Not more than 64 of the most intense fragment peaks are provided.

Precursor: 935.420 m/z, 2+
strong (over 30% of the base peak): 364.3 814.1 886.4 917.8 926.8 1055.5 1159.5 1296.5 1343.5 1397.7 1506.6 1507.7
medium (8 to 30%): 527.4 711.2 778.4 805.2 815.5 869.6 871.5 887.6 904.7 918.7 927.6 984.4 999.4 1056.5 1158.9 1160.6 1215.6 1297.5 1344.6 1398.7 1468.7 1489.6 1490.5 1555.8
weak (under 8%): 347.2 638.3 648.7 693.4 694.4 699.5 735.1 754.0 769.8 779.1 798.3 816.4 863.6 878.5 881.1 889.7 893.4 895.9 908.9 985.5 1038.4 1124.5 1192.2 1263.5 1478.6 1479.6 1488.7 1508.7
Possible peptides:
* NEASATHC(cam)IAC(cam)QYPNK(+6), probability 0.99
Formula: C70[13C]6H118N24O27S2; Cleavages seen: 13 of 15; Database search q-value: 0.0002; Source protein: E3 SUMO-protein ligase RanBP2 (Ranbp2, Q9ERU9); Residues: 1571-1586; Neutral mass: 1868.825 Da; Residues the ladder does not order: P14-K16
Interpreted peaks: p-H2O++ at 926.8 | b13 at 1506.6 | y14++ at 814.1 | b13 M+1 at 1507.7 | y10 at 1296.5 | y7 at 886.4 | b12 at 1343.5 | y9 at 1159.5 | y3 at 364.3 | y11 at 1397.7 | b10 at 1055.5 | b9 at 984.4 | y6 at 815.5 | y13++ at 778.4 | y10 M+1 at 1297.5 | y8 at 999.4 | b13-NH3 at 1489.6 | b7 at 711.2 | b12 M+1 at 1344.6 | y9 M+1 at 1160.6 | b8 at 871.5 | y11 M+1 at 1398.7 | b11 at 1215.6 | b13-NH3 M+1 at 1490.5 | y4 at 527.4 | y13 at 1555.8 | y12 at 1468.7 | y7 M+1 at 887.6 | b10 M+1 at 1056.5 | y10++ at 648.7 | a13 at 1478.6 | b7-H2O at 693.4 | b13-H2O at 1488.7 | y11++ at 699.5 | y15++ at 878.5 | b9 M+1 at 985.5 | y6-NH3 at 798.3 | y6 M+1 at 816.4 | y12++ at 735.1 | b10-NH3 at 1038.4 | y5-NH3 at 638.3 | y3-NH3 at 347.2

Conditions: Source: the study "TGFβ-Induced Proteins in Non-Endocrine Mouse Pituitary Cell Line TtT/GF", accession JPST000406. Sample: Mus musculus. Recorded for this sample: strain: TtT/GF; material: cultured cells; silac mix: vehicle (light) and TGFβ (heavy); fraction: fraction 14. The sample was digested using trypsin. What were the spectra measured on? LTQ Orbitrap. Expect fragment mass errors of up to 0.5 m/z.